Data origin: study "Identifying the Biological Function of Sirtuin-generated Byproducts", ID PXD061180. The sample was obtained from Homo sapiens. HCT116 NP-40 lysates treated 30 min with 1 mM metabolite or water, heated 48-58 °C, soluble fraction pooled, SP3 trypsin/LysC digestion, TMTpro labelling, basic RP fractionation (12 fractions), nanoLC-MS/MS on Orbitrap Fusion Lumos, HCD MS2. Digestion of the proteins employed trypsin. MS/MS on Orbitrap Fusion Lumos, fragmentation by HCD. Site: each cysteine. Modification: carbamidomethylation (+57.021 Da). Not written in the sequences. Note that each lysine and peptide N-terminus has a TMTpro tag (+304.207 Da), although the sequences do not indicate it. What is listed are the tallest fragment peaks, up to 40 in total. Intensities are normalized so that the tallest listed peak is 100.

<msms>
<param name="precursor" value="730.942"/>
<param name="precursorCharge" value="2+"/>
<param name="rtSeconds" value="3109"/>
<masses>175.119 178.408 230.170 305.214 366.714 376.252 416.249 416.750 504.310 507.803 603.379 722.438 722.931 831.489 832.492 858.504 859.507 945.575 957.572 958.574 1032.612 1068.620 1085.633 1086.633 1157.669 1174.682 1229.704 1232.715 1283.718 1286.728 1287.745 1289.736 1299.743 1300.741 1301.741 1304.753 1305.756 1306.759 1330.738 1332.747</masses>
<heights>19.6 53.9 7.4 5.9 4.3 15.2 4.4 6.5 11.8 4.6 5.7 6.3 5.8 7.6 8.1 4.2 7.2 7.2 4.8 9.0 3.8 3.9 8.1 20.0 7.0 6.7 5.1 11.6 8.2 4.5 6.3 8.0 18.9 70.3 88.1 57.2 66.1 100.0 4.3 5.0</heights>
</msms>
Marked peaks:
  175.119 y1+ +R
  858.504 y8+
  957.572 y9+ +V
  1085.633 y10+ +Q
  376.252 b1+ +A
  504.310 b2+ +Q
  603.379 b3+ +V
  831.489 b5+ +EV
  305.214 cleaved tag
  832.492 b5+ isotope
Leading candidate: AQVEVLSAALR (confidence 90%)
PTMs: only the fixed ones
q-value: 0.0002
Species: Homo sapiens
Observed mass: 1459.869 Da
Order not fixed by the main ion series: E4-V5, L6-L10